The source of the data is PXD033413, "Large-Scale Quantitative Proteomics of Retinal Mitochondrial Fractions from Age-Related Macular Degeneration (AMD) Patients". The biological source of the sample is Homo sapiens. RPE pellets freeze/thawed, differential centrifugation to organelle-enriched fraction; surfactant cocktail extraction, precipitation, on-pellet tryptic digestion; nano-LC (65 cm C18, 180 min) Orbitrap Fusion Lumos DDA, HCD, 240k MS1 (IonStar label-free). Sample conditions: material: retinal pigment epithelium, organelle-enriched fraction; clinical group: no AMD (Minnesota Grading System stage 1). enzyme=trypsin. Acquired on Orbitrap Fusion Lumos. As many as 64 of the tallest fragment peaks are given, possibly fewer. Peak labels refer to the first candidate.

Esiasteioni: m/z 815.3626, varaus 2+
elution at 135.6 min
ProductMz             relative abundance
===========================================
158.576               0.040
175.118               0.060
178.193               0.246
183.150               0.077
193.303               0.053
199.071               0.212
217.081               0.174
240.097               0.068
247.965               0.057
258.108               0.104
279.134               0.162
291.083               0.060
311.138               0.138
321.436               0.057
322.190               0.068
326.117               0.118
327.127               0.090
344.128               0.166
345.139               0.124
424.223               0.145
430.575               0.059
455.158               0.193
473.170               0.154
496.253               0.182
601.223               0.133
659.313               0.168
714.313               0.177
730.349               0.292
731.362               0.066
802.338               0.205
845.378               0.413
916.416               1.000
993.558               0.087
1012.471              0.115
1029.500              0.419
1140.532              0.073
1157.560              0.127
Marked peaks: 916.416 (y8+); 1029.500 (y9+); 845.378 (y7+); 730.349 (y6+); 199.071 (int(SE-H2O)); 455.158 (b4-H2O+); 496.253 (y4+); 714.313 (b6+); 217.081 (int(SE)); 659.313 (y5+); 344.128 (b3+); 473.170 (b4+); 601.223 (b5+); 1157.560 (y10+); 345.139 (int(SEQ)); 326.117 (b3-H2O+); 1012.471 (y9-NH3+); 258.108 (int(EQ)); 327.127 (int(SEQ-H2O)); 1140.532 (y10-NH3+); 322.190 (y2+); 240.097 (int(EQ-H2O)); 175.118 (y1+)
ID: C(+39.99)LSEQIADAYSSFR
P(correct): 70%
Neutral mass: 1628.711 Da